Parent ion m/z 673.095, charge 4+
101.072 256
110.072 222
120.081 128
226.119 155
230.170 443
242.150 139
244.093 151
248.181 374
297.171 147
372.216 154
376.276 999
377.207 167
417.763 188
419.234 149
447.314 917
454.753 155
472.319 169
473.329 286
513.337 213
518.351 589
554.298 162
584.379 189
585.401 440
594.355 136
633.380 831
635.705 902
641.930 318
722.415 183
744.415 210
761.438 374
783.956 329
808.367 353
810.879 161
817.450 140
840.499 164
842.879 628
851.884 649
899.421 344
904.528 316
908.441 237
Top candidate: (+229.16)-M(+15.99)PFPVN(+0.98)HGASSEDSLLQDAAK(+229.16), more likely than not
Precursor neutral mass: 2688.351 Da
Interpreted peaks:
* 376.276 = y1
* 447.314 = y2
* 518.351 = y3
* 633.380 = y4
* 761.438 = y5
* 377.207 = b1
* 817.450 = b5
* 808.367 = b13(2+)
* 851.884 = b14(2+)
* 744.415 = y5-NH3
* 372.216 = y5-H2O(2+)
* 842.879 = b14-H2O(2+)
* 899.421 = b15-H2O(2+)
* 242.150 = internal-LQ
* 244.093 = internal-QD
* 101.072 = imm(Q)
* 110.072 = imm(H)
* 120.081 = imm(F)
* 230.170 = tag ion

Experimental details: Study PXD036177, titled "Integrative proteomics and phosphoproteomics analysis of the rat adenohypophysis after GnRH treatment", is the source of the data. Sample organism: Rattus norvegicus. Adenohypophysis lysed in 8 M urea, reduced, alkylated, trypsin digested, TMT labelled, high-pH reverse-phase fractionated, IMAC phosphopeptide enrichment; EASY-nLC 1200 nanoLC coupled to Q Exactive HF-X, DDA, MaxQuant. Sample conditions: material: adenohypophysis; multiplexed conditions: negative control and GnRH (gonadorelin) treated. Protease for the digest: trypsin. The fragmentation method was HCD.